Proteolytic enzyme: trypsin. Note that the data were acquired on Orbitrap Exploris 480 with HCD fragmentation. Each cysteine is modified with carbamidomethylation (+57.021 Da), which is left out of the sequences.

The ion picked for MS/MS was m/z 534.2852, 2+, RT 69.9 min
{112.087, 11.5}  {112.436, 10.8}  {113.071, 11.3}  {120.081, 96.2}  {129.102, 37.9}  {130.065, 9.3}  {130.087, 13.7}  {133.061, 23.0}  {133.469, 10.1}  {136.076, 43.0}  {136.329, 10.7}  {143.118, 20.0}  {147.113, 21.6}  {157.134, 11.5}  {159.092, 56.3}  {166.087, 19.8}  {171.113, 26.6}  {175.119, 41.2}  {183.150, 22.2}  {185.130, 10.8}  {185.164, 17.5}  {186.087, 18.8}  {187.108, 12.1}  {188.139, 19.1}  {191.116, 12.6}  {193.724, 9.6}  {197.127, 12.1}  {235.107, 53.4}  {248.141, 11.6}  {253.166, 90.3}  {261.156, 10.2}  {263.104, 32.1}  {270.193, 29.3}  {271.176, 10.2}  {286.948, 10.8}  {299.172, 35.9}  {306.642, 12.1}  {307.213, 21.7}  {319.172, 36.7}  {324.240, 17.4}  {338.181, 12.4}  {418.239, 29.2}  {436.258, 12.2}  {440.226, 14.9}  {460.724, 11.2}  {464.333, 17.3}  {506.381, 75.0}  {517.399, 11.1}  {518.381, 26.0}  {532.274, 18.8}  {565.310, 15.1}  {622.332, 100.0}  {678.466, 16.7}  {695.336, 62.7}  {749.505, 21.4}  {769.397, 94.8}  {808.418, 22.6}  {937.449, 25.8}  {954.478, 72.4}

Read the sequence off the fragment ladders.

Converting the precursor at m/z 534.2852 (2+) to neutral mass gives 1066.556 Da.

The y-ion series, read from the C-terminus, with a start of 19.018 (water plus a proton):
y1 175.119: +156.101 = R
y3 319.172: +144.053 = possibly G + S
y4 418.239: +99.067 = V
y5 565.310: +147.071 = F
y6 622.332: +57.022 = G
y7 769.397: +147.065 = F
y9 954.478: +185.081 = possibly A + N, or G + Q
MH+ exceeds the last y ion by 113.09, corresponding to L/I

Reading from the N-terminal end, the b series starts at a proton (1.007):
b2 171.113: +170.106 = possibly A + V, or G + L/I
b3 299.172: +128.059 = Q

From b 171.113, y 954.478 and the neutral mass: 57.02 = G

Partial sequence: LGQFGFV<144.053>R. Mass does not tell L from I, so L stands for either.

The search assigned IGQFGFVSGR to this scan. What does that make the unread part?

Gap 144.053 -> SG (144.053)
The whole peptide comes to 1066.556 Da, against 1066.556 measured.

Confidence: 99%
Interpreted peaks: 622.332 is y6, 120.081 is immonium F, 769.397 is y7, 954.478 is y9, 175.119 is y1, 319.172 is y3, 299.172 is b3, 418.239 is y4, 171.113 is b2, 937.449 is y9-NH3, 143.118 is a2, 565.310 is y5, 440.226 is y8-H2O++, 112.087 is immonium R-NH3, 271.176 is a3